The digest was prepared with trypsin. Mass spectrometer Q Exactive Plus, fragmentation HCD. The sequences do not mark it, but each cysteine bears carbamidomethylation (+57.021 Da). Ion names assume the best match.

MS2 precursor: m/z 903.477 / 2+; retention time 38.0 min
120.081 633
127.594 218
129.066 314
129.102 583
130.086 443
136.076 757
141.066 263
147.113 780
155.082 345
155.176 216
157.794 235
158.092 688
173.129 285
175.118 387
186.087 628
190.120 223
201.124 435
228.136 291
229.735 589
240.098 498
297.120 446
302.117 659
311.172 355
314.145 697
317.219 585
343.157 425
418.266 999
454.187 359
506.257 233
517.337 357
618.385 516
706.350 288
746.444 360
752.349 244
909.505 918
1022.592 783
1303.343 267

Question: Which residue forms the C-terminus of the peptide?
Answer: The residue is lysine (K).

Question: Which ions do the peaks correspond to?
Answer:
* 147.11 = y_1 +K
* 317.22 = y_3 +GL
* 418.27 = y_4 +T
* 517.34 = y_5 +V
* 618.39 = y_6 +T
* 746.44 = y_7 +Q
* 909.51 = y_8 +Y
* 1022.59 = y_9 +L
* 186.09 = b_2 +NA
* 314.15 = b_3 +Q
* 129.10 = y_1-H2O
* 130.09 = y_1-NH3
* 297.12 = b_3-NH3
* 158.09 = a_2
* 173.13 = TV-CO internal
* 201.12 = TV internal
* 228.14 = NI internal
* 136.08 = immonium Y

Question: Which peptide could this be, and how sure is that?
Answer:
* NAQQDNILYQTVTGLK (confident)

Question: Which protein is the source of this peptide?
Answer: Serine/threonine-protein kinase RIO1 (RIOK1, Q9BRS2), residues 458 to 473.